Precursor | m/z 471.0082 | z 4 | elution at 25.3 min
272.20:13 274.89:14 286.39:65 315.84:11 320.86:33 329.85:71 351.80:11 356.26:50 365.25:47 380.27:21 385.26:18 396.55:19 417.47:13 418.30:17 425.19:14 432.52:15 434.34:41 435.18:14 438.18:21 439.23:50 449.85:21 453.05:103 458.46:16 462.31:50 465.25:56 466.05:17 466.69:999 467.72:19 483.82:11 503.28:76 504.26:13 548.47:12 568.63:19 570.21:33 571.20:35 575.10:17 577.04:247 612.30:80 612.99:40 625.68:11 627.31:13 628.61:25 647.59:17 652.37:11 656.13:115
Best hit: [+304.2071]-EHSAFGDRPEK[+304.2071] [0.95]
Modified residues: a TMTpro tag on the N-terminus and a TMTpro tag on K11 | Error: -0.0 ppm | Bonds covered: 4 of 10 | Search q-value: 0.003 | Taxon: Homo sapiens | Measured neutral mass: 1880.004 Da | Order taken from the database: E1-H2, G6-K11
Peak labels: 466.69 = precursor-H2O^4+ | 577.04 = y(7)^2+ | 656.13 = y(9)^2+ | 612.30 = y(8)^2+ | 503.28 = y(6)^2+ | 365.25 = b(4)^2+ | 571.20 = b(2)

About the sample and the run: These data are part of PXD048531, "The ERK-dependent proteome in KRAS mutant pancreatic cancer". Sample species: Homo sapiens. Recorded for this sample: material: cultured cells; health: pancreatic ductal adenocarcinoma (KRAS mutant); extract: total peptides (global proteome); multiplexed conditions: SCH772984 1 uM vs vehicle (DMSO), 1 h and 24 h; fraction: 16. Digestion of the proteins employed trypsin. Measured on Orbitrap Fusion Lumos (CID). Expect fragment mass errors of up to 0.5 m/z.